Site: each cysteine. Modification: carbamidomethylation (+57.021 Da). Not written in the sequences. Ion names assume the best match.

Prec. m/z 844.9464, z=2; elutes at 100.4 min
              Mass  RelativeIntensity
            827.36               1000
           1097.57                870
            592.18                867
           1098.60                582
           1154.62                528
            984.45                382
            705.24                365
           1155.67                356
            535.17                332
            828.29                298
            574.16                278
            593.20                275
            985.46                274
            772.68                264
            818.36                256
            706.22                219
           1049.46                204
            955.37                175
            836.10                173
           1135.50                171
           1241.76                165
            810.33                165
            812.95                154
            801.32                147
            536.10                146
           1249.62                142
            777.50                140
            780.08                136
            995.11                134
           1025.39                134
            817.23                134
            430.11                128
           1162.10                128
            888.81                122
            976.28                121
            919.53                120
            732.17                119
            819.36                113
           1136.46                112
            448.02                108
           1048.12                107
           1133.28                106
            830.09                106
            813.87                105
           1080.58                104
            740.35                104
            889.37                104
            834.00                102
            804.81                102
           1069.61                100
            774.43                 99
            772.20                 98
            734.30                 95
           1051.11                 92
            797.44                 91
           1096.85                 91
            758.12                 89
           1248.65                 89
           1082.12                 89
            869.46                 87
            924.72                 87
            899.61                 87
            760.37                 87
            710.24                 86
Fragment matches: y4 (448.02), y5 +S (535.17), y6 +G (592.18), y7 +I (705.24), y8 +L (818.36), y9 +A (889.37), y11 +DM (1135.50), y12 +L (1248.65), b9 (984.45), b10 +I (1097.57), b11 +G (1154.62), b12 +S (1241.76), y4-18 (430.11), y6-18 (574.16), y8-17 (801.32), parent-18^2 (836.10), y5 13C (536.10), y6 13C (593.20), y7 13C (706.22), y8 13C (819.36), b9 13C (985.46), b10 13C (1098.60), y11 13C (1136.46), b11 13C (1155.67)
Hits:
  EIVVLDMALIGSSDAR (confidence 50%)
  ELVVLDMALIGSSDAR (confidence 50%)

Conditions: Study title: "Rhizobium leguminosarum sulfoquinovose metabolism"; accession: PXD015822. Species of origin: Rhizobium cf. leguminosarum. The sample: material: whole cell lysate; treatment: sulfoquinovose. For digestion, trypsin was used. The instrument in this experiment was LTQ Orbitrap Elite; ions were fragmented by CID. Fragment tolerance: 0.5 m/z.